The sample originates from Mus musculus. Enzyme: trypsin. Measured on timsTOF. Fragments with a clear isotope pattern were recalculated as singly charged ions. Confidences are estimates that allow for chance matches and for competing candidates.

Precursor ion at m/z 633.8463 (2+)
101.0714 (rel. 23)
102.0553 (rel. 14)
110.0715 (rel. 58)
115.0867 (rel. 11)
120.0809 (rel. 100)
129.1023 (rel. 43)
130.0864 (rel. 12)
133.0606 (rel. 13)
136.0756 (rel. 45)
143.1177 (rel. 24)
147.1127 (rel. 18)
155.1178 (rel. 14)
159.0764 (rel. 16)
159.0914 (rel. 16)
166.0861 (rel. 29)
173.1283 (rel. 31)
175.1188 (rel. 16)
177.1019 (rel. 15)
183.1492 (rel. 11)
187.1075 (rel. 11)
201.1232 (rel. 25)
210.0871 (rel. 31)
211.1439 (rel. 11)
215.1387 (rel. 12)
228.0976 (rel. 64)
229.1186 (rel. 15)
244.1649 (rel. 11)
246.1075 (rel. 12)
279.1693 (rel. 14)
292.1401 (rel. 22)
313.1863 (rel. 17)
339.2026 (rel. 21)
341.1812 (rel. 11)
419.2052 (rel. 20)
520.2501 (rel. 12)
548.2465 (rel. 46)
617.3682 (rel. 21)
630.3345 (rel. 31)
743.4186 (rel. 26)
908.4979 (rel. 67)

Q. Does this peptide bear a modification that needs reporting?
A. None.

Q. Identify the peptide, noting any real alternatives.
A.
- ASSIPGHPLQLF (prob. 99%)

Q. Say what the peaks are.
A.
ion	m/z
immonium F	120.0809
y8	908.4979
b3-H2O	228.0976
immonium H	110.0715
int PGHPLQ	630.3345
y1	166.0861
immonium Q	101.0714
int PGH	292.1401
y5	617.3682
int PLQ	339.2026
b2	159.0764
y2	279.1693
b3	246.1075
b4-H2O	341.1812

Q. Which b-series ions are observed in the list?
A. b2 and b3.

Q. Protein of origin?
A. von Willebrand factor A domain-containing protein 5A (Vwa5a, Q99KC8), residues 379 to 390.

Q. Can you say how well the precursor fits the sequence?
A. The calculated m/z comes out at 633.8457, for an error of +1.0 ppm.